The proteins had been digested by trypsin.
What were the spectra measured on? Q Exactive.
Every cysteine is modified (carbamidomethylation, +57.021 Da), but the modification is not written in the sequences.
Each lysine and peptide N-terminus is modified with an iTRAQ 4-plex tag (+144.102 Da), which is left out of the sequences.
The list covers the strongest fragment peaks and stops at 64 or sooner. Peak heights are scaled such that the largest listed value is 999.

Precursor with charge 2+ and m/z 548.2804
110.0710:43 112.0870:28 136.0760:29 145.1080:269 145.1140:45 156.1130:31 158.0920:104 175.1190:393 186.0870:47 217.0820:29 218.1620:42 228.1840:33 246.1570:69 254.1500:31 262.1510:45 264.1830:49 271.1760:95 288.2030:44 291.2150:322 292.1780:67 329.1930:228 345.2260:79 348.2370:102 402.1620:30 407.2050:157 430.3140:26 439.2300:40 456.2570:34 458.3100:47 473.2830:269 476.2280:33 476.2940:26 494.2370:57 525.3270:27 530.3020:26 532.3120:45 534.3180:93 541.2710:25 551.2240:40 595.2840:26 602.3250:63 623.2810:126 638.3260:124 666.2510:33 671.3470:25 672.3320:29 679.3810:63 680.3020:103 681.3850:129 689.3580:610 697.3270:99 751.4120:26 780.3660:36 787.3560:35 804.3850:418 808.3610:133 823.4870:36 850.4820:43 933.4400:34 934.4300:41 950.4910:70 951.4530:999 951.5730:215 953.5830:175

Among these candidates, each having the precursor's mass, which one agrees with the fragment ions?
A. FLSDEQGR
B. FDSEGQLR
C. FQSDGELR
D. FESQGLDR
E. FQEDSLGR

It is B, FDSEGQLR.

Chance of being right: 99%
Peak assignments: 112.0870 Imm-R-NH3, 145.1080 whole tag, 158.0920 y1-NH3, 175.1190 y1, 186.0870 internal GQ, 217.0820 internal SE, 264.1830 a1, 271.1760 y2-NH3, 288.2030 y2, 292.1780 b1, 402.1620 internal SEGQ, 407.2050 b2, 456.2570 y4-NH3, 473.2830 y4, 476.2280 b3-H2O, 494.2370 b3, 595.2840 a4, 602.3250 y5, 623.2810 b4, 671.3470 y6-H2O, 672.3320 y6-NH3, 680.3020 b5, 689.3580 y6, 780.3660 a6, 787.3560 y7-NH3, 804.3850 y7, 808.3610 b6